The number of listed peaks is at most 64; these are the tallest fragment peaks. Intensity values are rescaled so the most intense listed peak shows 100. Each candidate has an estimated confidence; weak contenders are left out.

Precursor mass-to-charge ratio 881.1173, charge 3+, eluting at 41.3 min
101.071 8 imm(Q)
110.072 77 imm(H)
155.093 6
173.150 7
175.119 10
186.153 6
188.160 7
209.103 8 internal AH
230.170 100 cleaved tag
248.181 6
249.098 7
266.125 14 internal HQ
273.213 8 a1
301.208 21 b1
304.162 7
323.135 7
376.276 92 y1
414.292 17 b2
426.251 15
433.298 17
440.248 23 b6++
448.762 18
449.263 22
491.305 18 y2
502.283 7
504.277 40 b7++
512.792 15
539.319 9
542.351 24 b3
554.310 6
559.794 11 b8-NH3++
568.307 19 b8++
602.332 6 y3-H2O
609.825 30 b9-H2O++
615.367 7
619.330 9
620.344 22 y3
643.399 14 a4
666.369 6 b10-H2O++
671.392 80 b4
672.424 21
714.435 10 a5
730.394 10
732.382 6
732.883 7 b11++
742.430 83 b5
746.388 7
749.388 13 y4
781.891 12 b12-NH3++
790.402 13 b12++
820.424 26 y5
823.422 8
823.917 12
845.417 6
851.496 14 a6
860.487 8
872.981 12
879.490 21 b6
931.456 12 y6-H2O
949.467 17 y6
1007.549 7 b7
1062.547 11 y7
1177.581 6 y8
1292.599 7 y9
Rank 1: [+229.1629]-ALQEAHQQTLDDLQ[+0.9840]AEEDK[+229.1629]
Est. probability: 0.99
Other contenders: none close
Modified residues: a TMT 6/10/11-plex tag on the N-terminus, deamidation on Q14 and a TMT 6/10/11-plex tag on K19; Monoisotopic mass: 2640.3284 Da; Matched intensity: 77%; Observed mass: 2640.330 Da; Residues the ladder does not order: T9-L10

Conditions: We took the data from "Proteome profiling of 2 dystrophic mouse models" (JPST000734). Organism(s): Mus musculus. The sample: strain: C57BL/6 background; material: tibialis anterior muscle; health: mixed: healthy and Duchenne muscular dystrophy models; time: 80 weeks of age; multiplexed genotypes: wild type, mdx, mdx52 (3 mice each); fraction: IEF fraction 20. The peptides come from proteins digested with trypsin. These are HCD spectra acquired on Q Exactive.